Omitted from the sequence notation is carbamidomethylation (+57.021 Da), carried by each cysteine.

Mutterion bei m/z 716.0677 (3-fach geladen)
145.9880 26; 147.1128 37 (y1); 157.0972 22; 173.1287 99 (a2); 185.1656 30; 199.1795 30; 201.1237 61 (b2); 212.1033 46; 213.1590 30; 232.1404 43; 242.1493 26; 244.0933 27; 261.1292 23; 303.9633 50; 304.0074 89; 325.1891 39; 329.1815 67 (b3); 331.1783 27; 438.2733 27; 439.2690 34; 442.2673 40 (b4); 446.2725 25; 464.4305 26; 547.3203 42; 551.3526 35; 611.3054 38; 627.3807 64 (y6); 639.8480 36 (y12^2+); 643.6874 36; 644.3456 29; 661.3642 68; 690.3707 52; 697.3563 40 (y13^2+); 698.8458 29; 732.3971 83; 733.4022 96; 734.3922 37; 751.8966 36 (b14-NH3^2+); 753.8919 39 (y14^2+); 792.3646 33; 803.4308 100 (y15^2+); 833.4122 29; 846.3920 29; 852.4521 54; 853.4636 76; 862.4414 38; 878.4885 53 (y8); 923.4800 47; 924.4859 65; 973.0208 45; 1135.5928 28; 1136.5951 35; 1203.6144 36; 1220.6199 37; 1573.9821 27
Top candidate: SLQLVVLDADTINHPAQLAK
Match probability: 99%
Competing matches: none
Modified residues: none
Theoretical neutral mass: 2145.1794 Da
Precursor error: +0.9 ppm
Share of listed intensity explained: 28%
Source protein: Voltage-dependent L-type calcium channel subunit beta-3 (CACNB3, Q9MZL3)
Residues: 263-282
Precursor neutral mass: 2145.181 Da
Order not shown by the fragments: S1-L2, A9-I12, N13-H14, P15-A19

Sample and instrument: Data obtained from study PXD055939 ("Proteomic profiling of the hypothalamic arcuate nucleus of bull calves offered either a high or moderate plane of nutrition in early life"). In terms of species, the sample is from Bos taurus. The sample: material: hypothalamic arcuate nucleus. Proteins were subjected to digestion with trypsin. These are HCD spectra acquired on Q Exactive HF.